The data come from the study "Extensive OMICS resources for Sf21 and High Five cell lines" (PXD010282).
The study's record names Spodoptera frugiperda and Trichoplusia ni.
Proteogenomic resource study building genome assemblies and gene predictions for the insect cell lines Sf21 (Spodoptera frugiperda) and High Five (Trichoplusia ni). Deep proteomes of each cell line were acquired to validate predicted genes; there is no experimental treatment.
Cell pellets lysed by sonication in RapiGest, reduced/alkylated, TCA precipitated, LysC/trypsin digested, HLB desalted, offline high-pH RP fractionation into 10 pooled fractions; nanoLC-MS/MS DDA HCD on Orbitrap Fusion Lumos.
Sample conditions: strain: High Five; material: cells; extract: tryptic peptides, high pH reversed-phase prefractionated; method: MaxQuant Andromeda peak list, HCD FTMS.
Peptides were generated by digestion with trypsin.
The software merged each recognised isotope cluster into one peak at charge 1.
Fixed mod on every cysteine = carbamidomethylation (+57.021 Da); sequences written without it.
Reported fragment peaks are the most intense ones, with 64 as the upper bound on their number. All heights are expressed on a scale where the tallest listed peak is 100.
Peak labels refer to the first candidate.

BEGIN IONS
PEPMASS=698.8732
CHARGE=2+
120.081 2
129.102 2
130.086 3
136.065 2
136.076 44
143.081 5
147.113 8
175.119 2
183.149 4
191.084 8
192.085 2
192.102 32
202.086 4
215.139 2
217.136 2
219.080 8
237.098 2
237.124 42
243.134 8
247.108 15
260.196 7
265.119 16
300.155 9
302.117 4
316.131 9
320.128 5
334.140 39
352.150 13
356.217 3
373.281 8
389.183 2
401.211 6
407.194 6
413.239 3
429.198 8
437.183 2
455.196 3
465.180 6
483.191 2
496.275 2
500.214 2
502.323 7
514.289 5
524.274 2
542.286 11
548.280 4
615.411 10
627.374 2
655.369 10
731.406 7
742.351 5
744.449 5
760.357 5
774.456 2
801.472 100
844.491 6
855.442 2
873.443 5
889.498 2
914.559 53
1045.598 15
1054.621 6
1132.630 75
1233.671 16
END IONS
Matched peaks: y1 = 147.11, y2 = 260.20, y3 = 373.28, y4 = 502.32, y5 = 615.41, y6 = 744.45, y7 = 801.47, y8 = 914.56, y9 = 1045.60, y10 = 1132.63, y11 = 1233.67, b2 = 265.12, b3 = 352.15, b4 = 483.19, y1-H2O = 129.10, y1-NH3 = 130.09, b2-H2O = 247.11, b3-H2O = 334.14, b4-H2O = 465.18, a2 = 237.12, a4 = 455.20, int(SM-CO) = 191.08, int(EL-CO) = 215.14, int(SM) = 219.08, int(EL) = 243.13, int(IGE) = 300.16, int(TSM-H2O) = 302.12, int(TSM) = 320.13, int(LEL) = 356.22, int(SMIG) = 389.18, int(IGEL) = 413.24, int(GELE) = 429.20, imm(Y) = 136.08
Putative peptide: YTSMIGELELLK
Confidence: 0.99
Other candidates: none in contention
Calculated monoisotopic mass: 1395.7320 Da
Error: -0.1 ppm
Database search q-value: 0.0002
Measured neutral mass: 1395.732 Da
Order not fixed by the main ion series: none